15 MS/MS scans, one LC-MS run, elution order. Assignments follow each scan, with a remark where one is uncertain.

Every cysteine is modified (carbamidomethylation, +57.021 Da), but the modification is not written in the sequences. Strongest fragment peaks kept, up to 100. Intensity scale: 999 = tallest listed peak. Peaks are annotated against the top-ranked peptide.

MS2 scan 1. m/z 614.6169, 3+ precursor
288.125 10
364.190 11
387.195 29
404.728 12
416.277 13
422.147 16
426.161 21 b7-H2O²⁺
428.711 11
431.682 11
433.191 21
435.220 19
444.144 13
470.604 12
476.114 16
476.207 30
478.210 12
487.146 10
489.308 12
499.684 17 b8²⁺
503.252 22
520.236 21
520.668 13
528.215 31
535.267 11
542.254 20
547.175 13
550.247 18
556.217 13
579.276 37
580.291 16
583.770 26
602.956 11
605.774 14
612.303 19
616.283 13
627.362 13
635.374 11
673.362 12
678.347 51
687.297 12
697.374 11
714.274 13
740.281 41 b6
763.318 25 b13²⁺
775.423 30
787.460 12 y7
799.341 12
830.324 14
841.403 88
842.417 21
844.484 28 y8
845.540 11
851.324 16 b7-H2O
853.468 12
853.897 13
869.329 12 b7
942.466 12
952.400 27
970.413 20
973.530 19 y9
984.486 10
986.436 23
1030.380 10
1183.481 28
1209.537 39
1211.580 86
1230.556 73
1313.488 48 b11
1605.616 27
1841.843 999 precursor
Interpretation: HEDDDKEEGEEIVVAK
Match probability: 80%
Other contenders: something else - 20%

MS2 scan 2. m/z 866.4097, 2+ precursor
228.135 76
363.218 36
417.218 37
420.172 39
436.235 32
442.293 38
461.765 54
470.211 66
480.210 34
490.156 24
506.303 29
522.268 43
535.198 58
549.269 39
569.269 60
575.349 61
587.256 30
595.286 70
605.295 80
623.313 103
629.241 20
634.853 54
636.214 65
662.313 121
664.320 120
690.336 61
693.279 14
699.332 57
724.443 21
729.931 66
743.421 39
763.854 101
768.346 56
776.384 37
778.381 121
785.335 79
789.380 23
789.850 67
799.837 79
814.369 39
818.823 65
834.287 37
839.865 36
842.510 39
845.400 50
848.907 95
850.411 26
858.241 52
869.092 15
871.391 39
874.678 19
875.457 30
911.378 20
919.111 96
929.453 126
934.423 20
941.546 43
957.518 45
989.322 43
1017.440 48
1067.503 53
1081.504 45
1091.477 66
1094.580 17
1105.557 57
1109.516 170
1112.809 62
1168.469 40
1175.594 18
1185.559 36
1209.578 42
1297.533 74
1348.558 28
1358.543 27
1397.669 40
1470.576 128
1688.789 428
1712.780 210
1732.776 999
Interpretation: no confident match

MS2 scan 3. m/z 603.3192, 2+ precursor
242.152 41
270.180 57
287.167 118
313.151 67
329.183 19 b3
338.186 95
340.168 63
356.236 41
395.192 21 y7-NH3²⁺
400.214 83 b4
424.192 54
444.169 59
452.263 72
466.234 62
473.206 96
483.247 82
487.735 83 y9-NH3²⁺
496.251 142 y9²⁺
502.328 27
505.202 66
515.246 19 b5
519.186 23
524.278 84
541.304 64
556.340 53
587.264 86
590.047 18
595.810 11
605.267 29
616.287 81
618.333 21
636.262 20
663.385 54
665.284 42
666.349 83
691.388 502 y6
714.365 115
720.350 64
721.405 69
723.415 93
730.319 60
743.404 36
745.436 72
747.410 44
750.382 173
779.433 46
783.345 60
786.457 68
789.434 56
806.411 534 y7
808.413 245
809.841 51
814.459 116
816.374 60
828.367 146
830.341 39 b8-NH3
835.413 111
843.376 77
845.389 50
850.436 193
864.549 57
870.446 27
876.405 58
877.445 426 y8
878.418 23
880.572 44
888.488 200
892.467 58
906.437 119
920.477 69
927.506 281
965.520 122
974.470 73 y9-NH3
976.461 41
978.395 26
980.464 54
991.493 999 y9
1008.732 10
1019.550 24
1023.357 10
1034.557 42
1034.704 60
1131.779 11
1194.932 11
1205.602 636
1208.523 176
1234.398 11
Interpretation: TLNADAM(+15.99)NLVK
Match probability: 40%
Other contenders: something else - 60%

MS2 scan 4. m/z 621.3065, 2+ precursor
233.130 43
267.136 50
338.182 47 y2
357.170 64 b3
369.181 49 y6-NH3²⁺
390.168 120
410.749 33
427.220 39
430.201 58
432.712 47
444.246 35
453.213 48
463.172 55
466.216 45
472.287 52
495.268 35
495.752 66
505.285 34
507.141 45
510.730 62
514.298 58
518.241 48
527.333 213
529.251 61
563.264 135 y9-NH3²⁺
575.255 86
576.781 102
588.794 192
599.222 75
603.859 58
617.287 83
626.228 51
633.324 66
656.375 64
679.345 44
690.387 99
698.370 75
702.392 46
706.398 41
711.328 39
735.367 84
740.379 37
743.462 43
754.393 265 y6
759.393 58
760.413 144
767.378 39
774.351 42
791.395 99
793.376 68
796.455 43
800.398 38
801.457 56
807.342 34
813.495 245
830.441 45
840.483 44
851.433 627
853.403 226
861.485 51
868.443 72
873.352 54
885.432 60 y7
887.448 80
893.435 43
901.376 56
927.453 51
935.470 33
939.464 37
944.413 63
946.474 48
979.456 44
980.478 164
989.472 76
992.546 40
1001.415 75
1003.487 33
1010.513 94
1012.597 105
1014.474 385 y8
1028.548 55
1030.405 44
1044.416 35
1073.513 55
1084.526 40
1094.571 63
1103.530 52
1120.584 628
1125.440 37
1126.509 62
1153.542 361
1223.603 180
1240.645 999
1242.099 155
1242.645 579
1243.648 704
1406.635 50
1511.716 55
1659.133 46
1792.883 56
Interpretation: VQEMGPYVYR
Match probability: 35%
Other contenders: something else - 65%

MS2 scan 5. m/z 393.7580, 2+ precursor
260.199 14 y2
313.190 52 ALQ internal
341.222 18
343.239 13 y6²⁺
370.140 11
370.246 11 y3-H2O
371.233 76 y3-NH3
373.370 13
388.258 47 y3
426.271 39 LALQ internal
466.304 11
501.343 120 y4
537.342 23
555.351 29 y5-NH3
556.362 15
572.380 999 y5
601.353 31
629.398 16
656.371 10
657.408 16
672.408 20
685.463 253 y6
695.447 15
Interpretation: TLALQLK
Match probability: 90%
Monoisotopic mass: 785.5011 Da | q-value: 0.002

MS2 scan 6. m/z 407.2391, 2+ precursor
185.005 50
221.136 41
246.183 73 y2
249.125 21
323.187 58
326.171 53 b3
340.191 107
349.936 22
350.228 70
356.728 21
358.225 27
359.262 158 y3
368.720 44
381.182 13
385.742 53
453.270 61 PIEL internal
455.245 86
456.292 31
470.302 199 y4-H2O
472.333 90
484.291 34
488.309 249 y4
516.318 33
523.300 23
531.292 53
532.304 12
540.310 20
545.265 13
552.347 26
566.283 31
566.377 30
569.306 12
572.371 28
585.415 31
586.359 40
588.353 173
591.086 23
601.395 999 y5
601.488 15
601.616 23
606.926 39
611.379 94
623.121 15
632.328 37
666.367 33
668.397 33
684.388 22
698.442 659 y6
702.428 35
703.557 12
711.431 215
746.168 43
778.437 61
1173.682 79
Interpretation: DPIELVK
Match probability: 90%
Monoisotopic mass: 812.4644 Da | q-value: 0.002

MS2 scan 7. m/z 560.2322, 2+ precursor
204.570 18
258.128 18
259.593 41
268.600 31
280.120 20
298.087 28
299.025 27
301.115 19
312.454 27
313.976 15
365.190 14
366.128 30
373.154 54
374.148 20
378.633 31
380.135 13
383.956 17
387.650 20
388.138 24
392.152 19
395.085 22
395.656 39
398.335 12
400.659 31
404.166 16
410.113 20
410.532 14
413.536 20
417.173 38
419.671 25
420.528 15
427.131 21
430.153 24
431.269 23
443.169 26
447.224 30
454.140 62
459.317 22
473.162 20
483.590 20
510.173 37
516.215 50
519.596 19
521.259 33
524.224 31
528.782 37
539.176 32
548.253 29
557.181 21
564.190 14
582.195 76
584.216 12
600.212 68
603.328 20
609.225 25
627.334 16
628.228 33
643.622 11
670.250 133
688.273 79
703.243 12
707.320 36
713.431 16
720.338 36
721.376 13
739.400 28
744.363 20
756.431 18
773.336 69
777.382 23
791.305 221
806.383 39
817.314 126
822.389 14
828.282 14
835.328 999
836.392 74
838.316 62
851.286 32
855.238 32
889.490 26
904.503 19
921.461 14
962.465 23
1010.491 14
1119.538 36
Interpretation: no confident match

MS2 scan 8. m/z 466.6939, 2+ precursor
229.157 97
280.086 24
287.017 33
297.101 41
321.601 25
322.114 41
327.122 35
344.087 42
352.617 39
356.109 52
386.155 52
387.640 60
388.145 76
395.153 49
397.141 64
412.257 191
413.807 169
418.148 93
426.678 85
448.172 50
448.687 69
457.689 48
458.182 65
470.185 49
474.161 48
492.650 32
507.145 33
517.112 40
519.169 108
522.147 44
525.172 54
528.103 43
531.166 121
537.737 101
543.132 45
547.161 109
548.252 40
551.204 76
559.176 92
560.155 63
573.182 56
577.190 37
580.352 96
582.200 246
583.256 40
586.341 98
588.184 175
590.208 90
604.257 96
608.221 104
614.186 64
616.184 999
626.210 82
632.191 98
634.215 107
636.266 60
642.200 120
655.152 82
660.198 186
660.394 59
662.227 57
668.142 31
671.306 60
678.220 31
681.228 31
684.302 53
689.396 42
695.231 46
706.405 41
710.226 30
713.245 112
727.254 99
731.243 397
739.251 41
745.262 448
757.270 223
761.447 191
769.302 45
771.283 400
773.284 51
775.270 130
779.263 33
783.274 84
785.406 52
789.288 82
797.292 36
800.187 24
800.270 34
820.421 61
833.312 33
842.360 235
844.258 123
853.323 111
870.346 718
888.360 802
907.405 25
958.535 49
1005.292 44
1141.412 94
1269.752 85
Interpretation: not identified

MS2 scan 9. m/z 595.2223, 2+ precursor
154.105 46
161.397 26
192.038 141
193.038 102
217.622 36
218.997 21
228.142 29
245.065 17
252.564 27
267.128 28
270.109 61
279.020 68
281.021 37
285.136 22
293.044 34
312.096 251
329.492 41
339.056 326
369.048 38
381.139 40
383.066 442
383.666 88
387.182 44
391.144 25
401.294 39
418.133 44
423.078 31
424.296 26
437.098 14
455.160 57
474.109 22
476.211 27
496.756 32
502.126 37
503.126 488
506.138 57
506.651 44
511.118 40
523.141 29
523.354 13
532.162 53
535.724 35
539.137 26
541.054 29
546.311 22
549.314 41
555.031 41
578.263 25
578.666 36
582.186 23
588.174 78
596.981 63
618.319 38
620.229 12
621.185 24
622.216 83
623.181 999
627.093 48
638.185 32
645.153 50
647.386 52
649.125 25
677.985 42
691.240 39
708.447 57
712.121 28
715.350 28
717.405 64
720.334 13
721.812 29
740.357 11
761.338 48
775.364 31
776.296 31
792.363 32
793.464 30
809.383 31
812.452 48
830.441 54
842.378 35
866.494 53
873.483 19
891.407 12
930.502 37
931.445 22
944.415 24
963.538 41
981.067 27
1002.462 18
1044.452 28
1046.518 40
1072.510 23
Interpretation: unknown

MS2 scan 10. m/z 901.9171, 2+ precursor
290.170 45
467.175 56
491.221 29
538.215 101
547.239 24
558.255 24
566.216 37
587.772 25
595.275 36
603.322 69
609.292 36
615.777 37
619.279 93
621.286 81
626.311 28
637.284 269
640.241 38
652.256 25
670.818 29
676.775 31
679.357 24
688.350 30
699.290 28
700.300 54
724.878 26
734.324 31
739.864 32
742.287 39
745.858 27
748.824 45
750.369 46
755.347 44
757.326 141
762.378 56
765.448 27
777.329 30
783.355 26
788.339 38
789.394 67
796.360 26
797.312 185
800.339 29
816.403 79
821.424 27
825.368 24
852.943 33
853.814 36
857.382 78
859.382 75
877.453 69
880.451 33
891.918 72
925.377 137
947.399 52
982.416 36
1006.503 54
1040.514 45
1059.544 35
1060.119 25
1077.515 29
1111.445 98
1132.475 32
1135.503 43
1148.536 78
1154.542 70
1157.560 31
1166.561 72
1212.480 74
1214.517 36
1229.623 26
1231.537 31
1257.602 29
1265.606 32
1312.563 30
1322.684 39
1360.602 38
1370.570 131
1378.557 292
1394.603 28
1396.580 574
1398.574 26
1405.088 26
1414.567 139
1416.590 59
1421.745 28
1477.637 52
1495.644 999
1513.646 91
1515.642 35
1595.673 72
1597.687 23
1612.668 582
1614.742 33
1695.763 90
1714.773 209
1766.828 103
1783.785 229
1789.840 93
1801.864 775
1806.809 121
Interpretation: none found

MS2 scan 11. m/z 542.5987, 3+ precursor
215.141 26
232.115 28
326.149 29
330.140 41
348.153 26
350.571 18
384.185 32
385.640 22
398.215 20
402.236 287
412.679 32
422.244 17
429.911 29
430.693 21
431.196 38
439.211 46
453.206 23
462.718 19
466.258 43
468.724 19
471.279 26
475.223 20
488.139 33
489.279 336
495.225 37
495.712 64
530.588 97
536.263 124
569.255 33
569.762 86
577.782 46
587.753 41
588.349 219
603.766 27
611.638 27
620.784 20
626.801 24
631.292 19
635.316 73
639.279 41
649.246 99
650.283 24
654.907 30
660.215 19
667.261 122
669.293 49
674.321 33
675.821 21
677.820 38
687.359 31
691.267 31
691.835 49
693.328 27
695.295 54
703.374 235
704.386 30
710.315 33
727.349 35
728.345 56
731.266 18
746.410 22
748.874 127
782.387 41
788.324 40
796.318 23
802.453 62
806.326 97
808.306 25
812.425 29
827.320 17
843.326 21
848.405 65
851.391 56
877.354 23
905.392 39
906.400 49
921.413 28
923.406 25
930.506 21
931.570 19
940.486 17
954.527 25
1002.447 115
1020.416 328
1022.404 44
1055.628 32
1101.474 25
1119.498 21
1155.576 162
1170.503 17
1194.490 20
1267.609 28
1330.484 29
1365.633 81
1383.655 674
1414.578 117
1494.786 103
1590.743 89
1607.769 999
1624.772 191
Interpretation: unidentified

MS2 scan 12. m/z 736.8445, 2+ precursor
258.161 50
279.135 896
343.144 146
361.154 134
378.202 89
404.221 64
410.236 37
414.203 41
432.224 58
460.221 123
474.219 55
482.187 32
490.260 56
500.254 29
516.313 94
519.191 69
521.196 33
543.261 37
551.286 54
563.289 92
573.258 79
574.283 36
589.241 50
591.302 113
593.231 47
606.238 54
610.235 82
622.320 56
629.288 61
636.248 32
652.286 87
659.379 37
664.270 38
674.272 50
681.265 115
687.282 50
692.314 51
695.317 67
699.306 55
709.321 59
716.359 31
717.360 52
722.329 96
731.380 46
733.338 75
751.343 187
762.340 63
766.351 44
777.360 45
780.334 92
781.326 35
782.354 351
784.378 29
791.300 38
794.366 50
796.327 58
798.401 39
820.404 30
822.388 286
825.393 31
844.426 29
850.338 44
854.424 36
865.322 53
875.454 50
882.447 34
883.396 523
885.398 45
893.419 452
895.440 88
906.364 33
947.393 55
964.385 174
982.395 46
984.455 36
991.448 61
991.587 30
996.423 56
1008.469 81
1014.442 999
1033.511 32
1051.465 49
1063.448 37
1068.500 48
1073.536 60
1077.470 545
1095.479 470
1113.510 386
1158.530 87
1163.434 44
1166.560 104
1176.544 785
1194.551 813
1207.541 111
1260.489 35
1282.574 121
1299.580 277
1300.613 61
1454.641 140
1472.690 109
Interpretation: no peptide assigned
Some peaks fit a peptide that may have been co-isolated: SSWVMTCAFEQK/2 at m/z 737.33, with b4 (460.221), y4 (551.286), y5 (622.320), y6 (782.354), y7 (883.396), y8 (1014.442), y9 (1113.510), y10 (1299.580)

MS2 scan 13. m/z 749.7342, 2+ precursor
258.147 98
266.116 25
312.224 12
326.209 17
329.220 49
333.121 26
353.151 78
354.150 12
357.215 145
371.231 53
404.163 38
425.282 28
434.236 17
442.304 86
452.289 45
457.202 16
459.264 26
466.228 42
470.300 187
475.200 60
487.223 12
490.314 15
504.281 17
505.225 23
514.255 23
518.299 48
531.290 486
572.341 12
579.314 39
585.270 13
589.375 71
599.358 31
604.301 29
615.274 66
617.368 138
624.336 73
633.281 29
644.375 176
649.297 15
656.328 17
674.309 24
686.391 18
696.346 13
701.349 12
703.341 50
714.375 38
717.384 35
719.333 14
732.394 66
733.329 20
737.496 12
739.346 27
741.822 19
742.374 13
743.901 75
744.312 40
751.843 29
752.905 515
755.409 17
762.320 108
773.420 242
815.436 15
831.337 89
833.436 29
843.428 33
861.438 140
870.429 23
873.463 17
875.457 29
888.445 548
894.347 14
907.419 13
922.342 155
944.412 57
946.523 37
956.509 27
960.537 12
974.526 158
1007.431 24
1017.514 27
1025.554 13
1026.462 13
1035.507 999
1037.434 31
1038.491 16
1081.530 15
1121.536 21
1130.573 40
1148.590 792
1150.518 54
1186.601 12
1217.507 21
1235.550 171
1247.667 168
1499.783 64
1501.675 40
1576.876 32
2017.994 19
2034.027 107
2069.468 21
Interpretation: unassigned

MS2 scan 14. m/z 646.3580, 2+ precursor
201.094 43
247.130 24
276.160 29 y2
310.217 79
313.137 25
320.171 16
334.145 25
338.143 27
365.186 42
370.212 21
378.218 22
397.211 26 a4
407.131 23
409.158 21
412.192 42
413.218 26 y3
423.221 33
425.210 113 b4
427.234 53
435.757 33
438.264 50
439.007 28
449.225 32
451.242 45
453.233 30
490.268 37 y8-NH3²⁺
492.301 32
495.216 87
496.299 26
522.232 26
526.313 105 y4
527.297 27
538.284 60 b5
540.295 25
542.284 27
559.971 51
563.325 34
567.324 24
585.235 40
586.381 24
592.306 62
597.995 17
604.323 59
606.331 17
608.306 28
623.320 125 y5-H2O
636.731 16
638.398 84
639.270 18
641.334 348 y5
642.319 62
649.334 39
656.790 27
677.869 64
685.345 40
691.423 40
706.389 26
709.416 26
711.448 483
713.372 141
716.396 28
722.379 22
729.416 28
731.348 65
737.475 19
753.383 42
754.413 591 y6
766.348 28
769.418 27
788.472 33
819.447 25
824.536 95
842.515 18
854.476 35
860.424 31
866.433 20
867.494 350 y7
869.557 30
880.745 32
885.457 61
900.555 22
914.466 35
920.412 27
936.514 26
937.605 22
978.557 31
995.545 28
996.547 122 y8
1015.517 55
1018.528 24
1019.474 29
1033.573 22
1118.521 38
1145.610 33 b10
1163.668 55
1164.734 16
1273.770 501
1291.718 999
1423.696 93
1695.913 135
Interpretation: (-17.03)-QLAEIIDIHEK
Match probability: 50%
Other contenders: something else - 50%

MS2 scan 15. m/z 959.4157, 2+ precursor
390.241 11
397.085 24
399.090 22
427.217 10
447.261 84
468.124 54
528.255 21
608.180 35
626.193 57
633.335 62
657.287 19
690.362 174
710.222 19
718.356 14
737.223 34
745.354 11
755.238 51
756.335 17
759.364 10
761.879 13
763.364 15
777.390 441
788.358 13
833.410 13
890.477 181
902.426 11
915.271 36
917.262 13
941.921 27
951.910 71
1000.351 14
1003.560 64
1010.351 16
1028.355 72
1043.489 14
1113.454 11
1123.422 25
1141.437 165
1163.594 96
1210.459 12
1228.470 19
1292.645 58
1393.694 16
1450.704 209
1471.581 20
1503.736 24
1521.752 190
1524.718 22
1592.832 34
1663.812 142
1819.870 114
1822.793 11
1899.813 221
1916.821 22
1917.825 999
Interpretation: unidentified

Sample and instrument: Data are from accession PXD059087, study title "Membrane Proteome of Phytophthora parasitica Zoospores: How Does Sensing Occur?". The biological source of the sample is Phytophthora nicotianae. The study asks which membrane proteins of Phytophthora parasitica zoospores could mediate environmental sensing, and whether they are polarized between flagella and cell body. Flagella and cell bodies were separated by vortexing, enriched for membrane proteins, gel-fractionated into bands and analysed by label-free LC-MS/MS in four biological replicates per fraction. Flagella and cell bodies separated, membrane proteins enriched (Mem-PER kit), SDS-PAGE gel bands trypsin-digested, C18 desalted; nanoElute C18 Aurora column, timsTOF Pro, positive DDA-PASEF, PEAKS label-free quantification. Conditions of this sample: material: zoospore flagella membrane fraction; time: zoospore stage; medium: V8 liquid medium, then 2% water agar for 7 days, zoospores released in water; extract: membrane-enriched (Mem-PER), SDS-PAGE gel band in-gel tryptic digest. The proteins had been digested by trypsin. The instrument was timsTOF Pro.